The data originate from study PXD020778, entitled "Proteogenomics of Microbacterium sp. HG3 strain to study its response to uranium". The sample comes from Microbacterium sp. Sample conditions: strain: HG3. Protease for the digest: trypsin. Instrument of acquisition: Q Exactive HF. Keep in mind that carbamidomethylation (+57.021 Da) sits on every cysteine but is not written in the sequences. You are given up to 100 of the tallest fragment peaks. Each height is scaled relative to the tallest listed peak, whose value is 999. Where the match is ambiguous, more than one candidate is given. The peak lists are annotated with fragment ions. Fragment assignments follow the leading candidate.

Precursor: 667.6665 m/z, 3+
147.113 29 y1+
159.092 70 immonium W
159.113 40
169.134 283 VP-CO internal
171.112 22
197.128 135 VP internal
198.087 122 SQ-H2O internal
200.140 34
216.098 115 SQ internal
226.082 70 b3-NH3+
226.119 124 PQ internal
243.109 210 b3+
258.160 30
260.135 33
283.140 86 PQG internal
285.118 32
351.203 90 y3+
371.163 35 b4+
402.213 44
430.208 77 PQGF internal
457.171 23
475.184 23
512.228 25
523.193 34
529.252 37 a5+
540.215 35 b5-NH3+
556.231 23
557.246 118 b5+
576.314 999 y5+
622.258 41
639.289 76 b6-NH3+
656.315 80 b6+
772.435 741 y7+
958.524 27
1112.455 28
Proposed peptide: GANQWVGDSQSVPVPQGFK
Certainty: 0.99
Calculated monoisotopic mass: 1999.9752 Da
Backbone bonds with an ion: 8 of 18
Observed mass: 1999.978 Da
Order taken from the database: G1-N3, G7-V12, P13-V14, P15-Q16, G17-F18